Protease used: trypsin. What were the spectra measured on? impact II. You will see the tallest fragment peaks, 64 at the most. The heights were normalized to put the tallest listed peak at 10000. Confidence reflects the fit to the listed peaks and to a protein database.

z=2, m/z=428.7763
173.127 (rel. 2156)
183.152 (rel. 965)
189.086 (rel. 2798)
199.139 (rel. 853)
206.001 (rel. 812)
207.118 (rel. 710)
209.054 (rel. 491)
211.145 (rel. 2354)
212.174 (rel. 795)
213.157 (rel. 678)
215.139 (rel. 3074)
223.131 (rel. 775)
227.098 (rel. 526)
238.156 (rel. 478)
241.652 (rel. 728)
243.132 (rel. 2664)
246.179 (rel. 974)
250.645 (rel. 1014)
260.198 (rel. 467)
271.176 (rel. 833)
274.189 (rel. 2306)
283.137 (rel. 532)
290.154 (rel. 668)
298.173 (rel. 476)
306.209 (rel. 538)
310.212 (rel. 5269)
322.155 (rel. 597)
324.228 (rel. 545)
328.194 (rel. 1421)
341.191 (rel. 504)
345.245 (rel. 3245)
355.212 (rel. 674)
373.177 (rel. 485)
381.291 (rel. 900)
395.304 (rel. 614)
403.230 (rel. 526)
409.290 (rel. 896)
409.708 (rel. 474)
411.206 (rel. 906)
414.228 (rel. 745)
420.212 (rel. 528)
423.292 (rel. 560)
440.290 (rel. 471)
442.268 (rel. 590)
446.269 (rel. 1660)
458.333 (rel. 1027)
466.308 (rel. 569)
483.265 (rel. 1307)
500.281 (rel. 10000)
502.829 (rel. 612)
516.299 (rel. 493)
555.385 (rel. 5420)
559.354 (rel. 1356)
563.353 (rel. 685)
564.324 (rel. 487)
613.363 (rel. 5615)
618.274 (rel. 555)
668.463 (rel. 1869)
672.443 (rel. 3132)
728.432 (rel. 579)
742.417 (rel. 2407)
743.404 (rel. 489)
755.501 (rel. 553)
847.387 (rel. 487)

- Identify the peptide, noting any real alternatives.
  TSLPIVVK [very strong, 99%]

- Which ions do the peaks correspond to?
  246.179 (y2); 345.245 (y3); 458.333 (y4); 555.385 (y5); 668.463 (y6); 755.501 (y7); 189.086 (b2)

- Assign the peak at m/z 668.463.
  The peak at m/z 668.463 is y6: the last 6 residues (LPIVVK), charge 1+.

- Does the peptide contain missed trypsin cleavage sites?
  Zero.

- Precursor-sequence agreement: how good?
  We calculate m/z 428.7788, so the error is -5.7 ppm.